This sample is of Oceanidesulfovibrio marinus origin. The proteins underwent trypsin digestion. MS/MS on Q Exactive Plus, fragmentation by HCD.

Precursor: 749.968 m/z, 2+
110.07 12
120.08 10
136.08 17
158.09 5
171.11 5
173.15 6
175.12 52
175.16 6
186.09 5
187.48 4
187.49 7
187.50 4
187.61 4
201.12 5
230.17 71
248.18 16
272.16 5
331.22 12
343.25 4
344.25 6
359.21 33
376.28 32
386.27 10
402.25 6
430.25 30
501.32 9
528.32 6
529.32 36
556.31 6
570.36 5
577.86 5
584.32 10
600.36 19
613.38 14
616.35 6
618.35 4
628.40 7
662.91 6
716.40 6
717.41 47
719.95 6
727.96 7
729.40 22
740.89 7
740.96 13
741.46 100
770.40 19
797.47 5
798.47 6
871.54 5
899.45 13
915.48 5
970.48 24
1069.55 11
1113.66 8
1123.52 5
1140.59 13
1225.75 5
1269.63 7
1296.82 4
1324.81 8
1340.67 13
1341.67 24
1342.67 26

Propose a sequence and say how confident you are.
- [TMT6plex]-RLENVLTVAVR (secure)

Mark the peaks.
y_1-NH3 158.09
y_1 175.12
cleaved tag 230.17
TVA internal 272.16
b_1 386.27
b_7++ 528.32
b_8++ 577.86
b_9++ 613.38
b_3 628.40
b_10++ 662.91
precursor-H2O++ 740.96
precursor-NH3++ 741.46
y_8 871.54
y_10 1113.66
b_9 1225.75
a_10 1296.82
b_10 1324.81

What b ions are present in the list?
b1, b3, b7, b8, b9 and b10.

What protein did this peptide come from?
ATP-dependent Clp protease ATP-binding subunit ClpA (clpA, A0A6P1ZJ79), residues 5 to 15.

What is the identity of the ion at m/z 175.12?
m/z 175.12 corresponds to y_1, i.e. the last residue (R), charge 1+.